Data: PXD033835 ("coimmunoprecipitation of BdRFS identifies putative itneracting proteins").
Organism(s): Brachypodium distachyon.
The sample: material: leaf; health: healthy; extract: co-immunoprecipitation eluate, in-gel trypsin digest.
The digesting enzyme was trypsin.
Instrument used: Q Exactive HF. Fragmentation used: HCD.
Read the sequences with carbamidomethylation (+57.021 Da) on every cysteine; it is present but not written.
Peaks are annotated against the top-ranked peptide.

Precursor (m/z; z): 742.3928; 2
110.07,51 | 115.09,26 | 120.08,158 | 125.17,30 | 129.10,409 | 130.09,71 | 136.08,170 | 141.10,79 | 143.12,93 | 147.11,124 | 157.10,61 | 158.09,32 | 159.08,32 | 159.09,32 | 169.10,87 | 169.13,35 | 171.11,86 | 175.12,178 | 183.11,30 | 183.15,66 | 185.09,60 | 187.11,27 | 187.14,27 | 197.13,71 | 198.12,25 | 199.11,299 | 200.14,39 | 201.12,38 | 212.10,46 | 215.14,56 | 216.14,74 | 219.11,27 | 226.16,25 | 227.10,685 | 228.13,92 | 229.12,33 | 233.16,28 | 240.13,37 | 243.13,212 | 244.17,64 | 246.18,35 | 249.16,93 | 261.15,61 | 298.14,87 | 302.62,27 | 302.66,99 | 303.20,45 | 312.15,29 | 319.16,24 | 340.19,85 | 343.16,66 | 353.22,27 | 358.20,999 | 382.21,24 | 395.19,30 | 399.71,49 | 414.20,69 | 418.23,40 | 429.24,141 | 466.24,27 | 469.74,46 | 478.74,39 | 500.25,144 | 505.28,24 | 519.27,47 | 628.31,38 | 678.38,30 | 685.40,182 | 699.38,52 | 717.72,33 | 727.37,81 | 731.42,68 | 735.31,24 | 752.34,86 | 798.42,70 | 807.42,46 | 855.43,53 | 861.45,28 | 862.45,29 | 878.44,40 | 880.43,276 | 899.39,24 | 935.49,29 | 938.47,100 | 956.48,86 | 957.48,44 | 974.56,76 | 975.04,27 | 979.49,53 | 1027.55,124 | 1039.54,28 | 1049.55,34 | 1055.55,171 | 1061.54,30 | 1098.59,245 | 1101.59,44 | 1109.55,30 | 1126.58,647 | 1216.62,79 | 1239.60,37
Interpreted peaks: 228.13 internal VAG; 243.13 y2-H2O; 261.15 y2; 298.14 internal APE; 340.19 y3-H2O; 343.16 internal DQV; 358.20 y3; 399.71 b7^2+; 429.24 y4; 469.74 b9-H2O^2+; 478.74 b9^2+; 500.25 b4; 519.27 b10-H2O^2+; 628.31 b5; 699.38 a6; 727.37 b6; 798.42 b7; 855.43 b8; 938.47 b9-H2O; 956.48 b9; 1027.55 a10; 1055.55 b10; 1098.59 a11; 1109.55 b11-NH3; 1126.58 b11
ID: RDLDQVAGTVAPEI - 0.99
Theoretical neutral mass: 1482.7678 Da
Explained intensity: 41%
Bonds covered: 9 of 13
Measured neutral mass: 1482.771 Da